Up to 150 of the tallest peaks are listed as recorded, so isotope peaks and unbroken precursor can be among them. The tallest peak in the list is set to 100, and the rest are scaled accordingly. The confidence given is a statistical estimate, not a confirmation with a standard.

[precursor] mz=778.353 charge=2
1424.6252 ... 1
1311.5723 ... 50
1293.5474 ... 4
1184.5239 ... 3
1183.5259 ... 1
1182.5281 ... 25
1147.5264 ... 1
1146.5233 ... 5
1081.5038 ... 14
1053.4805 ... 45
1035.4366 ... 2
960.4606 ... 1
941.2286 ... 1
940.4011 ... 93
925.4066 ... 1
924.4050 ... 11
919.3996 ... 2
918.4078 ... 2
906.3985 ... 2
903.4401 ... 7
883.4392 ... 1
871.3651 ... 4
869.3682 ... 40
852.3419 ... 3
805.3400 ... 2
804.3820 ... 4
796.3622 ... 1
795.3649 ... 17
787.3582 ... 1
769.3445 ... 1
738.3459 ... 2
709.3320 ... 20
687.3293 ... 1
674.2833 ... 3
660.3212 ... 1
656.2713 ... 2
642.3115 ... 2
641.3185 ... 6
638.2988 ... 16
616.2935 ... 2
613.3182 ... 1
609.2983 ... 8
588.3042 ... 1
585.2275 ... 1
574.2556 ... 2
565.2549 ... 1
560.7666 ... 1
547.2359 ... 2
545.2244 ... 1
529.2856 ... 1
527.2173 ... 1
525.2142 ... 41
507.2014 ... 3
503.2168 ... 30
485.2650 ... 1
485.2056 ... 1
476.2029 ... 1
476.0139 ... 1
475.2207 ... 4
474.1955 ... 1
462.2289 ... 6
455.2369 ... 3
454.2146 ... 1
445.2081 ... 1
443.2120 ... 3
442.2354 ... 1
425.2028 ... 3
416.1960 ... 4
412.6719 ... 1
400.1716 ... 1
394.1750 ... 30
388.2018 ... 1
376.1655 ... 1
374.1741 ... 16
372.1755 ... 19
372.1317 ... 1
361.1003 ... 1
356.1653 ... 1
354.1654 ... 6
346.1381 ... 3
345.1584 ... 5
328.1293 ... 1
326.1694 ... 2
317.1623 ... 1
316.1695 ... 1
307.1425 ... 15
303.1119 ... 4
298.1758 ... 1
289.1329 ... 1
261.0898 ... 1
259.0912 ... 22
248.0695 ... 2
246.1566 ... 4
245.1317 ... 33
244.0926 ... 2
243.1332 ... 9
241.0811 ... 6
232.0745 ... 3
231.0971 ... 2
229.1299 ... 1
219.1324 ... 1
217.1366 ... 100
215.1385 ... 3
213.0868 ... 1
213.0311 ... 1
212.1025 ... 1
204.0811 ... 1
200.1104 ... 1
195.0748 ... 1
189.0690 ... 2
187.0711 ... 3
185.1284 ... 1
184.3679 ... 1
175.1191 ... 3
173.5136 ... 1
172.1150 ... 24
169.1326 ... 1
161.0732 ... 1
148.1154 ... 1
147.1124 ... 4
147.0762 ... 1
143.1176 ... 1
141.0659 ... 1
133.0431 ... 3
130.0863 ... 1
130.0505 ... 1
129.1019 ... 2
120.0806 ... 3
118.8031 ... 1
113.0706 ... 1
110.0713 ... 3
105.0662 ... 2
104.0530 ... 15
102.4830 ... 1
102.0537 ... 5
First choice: MIEEIAC[+57.0215]AIMSC[+57.0215]K, very high
Elemental formula: C63H110N16O21S4 | Calculated monoisotopic mass: 1554.6914 Da | Share of listed intensity explained: 78% | Measured neutral mass: 1554.691 Da | Residues the ladder does not order: M1-I2
Peak labels:
  217.1366 a(2)
  940.4011 y(8)
  1311.5723 y(11)
  1053.4805 y(9)
  525.2142 y(4)
  869.3682 y(7)
  245.1317 b(2)
  503.2168 b(4)
  394.1750 y(3)
  1182.5281 y(10)
  259.0912 internal EE
  709.3320 y(6)
  372.1755 internal IEE
  374.1741 b(3)
  638.2988 y(5)
  307.1425 y(2)
  104.0530 immonium M
  243.1332 internal IE
  354.1654 internal IEE-H2O
  241.0811 internal EE-H2O
  102.0537 immonium E
  345.1584 internal IAC[+57.0215]
  147.1124 y(1)
  303.1119 internal AC[+57.0215]A
  416.1960 internal IAC[+57.0215]A
  1293.5474 y(11)-H2O
  475.2207 a(4)
  215.1385 internal IE-CO
  232.0745 internal AC[+57.0215]
  443.2120 internal EEIA
  852.3419 y(7)-NH3
  133.0431 immonium C(cam)
  507.2014 y(4)-H2O
  231.0971 internal EE-CO
  129.1019 y(1)-H2O
  918.4078 b(8)
  248.0695 internal SC[+57.0215]
  616.2935 b(5)
  588.3042 a(5)
  289.1329 y(2)-H2O
  356.1653 b(3)-H2O
  316.1695 internal AIM
  687.3293 b(6)
  769.3445 prec-H2O++
  376.1655 y(3)-H2O
  485.2056 b(4)-H2O
  185.1284 internal IA
  204.0811 internal AC[+57.0215]-CO
  130.0863 y(1)-NH3
  1183.5259 y(10) M+1
  148.1154 y(1) M+1
Likely co-fragmented peptide: AFVHWYVGEGMEEGEFSEAR (3+, m/z 777.34): y(1) 175.1191, y(2) 246.1566, b(4) 455.2369, y(4) 462.2289, y(5) 609.2983, b(5) 641.3185, y(7) 795.3649, b(6) 804.3820, y(8) 924.4050

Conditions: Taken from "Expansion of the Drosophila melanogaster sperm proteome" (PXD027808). Source species: Drosophila melanogaster. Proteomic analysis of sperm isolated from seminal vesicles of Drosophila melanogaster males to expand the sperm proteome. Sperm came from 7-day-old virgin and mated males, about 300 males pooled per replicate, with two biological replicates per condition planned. Sample details: strain: w1118; material: sperm from seminal vesicles; time: 7 days old; medium: cornmeal medium. For digestion, trypsin was used. MS instrument: Q Exactive.